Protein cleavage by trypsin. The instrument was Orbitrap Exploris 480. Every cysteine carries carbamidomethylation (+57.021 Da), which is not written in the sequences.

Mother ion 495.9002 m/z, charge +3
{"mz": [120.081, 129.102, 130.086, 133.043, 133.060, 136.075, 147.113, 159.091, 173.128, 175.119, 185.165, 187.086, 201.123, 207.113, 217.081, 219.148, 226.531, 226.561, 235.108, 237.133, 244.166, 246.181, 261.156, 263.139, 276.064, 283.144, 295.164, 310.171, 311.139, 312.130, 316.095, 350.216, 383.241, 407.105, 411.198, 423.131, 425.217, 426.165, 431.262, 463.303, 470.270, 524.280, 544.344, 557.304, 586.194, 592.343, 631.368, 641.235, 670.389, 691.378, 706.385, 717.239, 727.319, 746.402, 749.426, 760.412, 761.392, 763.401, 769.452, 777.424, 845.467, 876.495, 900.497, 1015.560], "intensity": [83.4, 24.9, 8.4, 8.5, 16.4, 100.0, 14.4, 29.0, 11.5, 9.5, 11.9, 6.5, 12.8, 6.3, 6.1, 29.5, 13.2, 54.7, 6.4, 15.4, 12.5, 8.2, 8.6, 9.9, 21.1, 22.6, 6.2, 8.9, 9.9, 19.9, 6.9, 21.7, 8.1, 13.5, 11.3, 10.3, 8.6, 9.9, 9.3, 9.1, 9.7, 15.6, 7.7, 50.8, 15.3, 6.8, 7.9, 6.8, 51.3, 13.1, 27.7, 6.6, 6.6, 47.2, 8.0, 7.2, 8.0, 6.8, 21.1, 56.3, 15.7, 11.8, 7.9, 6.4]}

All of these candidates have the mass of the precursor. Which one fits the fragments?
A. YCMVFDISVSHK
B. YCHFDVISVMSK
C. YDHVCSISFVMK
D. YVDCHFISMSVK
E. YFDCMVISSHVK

(E)
b and y ion matches: 4 for A, 1 for B, 2 for C, 3 for D and 12 for E.

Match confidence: 99%
Peaks accounted for: {"120.081": "imm(F)", "129.102": "y1-H2O+", "130.086": "y1-NH3+", "133.043": "imm(C(cam))", "136.075": "imm(Y)", "147.113": "y1+", "246.181": "y2+", "283.144": "a2+", "311.139": "b2+", "312.130": "SSH internal", "383.241": "y3+", "407.105": "DCM internal", "411.198": "SSHV internal", "423.131": "FDC internal", "425.217": "ISSH internal", "426.165": "b3+", "470.270": "y4+", "557.304": "y5+", "586.194": "b4+", "670.389": "y6+", "717.239": "b5+", "769.452": "y7+", "900.497": "y8+"}